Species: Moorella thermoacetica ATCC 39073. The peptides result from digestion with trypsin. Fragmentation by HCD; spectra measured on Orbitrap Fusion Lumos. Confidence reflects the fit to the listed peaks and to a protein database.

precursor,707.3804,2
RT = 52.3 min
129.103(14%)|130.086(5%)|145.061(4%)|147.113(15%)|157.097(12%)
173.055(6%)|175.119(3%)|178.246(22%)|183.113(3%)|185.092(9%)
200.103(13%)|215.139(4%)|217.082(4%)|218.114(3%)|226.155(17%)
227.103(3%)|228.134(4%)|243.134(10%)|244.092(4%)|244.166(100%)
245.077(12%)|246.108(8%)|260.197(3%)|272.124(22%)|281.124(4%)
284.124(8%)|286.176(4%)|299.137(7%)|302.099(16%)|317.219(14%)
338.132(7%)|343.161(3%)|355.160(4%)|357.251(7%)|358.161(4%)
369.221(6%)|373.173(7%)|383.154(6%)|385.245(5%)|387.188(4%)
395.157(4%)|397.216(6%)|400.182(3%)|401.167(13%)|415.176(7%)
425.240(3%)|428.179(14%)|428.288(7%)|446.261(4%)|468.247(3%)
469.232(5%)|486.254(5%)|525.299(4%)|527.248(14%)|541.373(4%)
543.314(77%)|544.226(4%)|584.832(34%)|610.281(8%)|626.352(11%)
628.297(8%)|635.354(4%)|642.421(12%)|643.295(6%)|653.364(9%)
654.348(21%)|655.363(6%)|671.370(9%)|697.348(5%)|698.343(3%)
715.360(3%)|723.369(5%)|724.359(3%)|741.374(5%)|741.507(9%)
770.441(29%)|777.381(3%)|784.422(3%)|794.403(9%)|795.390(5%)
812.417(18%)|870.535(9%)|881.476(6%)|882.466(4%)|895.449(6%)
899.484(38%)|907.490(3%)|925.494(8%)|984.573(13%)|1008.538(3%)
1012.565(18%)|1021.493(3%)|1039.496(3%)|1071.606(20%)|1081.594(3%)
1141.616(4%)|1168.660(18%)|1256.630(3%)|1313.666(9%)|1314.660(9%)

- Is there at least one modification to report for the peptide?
  No.

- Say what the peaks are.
  147.113 y1 +K | 244.166 y2 +P | 357.251 y3 +I | 428.288 y4 +A | 541.373 y5 +I | 642.421 y6 +T | 870.535 y8 +EV | 984.573 y9 +N | 1071.606 y10 +S | 1168.660 y11 +P | 584.832 y11^2+ | 635.354 y12^2+ +T | 145.061 b2 +SG | 246.108 b3 +T | 343.161 b4 +P | 129.103 y1-H2O | 130.086 y1-NH3 | 226.155 y2-H2O | 626.352 y12-H2O^2+ | 655.363 y13-NH3^2+ | 1039.496 b11-H2O | 218.114 a3 | 281.124 internal PSN-H2O | 286.176 internal TIA | 299.137 internal PSN | 385.245 internal VTIA | 400.182 internal TPSN | 428.179 internal PSNE | 527.248 internal PSNEV | 628.297 internal PSNEVT

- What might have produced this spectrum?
    SGTPSNEVTIAIPK [0.99]
Likely co-fragmented peptide: VGDELEVQPEGLK [z=2] - 157.097 b2 | 260.197 y2 | 272.124 b3 | 317.219 y3 | 401.167 b4 | 446.261 y4 | 543.314 y5 | 643.295 b6 | 671.370 y6 | 770.441 y7 | 899.484 y8 | 1012.565 y9 | 1141.616 y10 | 1313.666 y12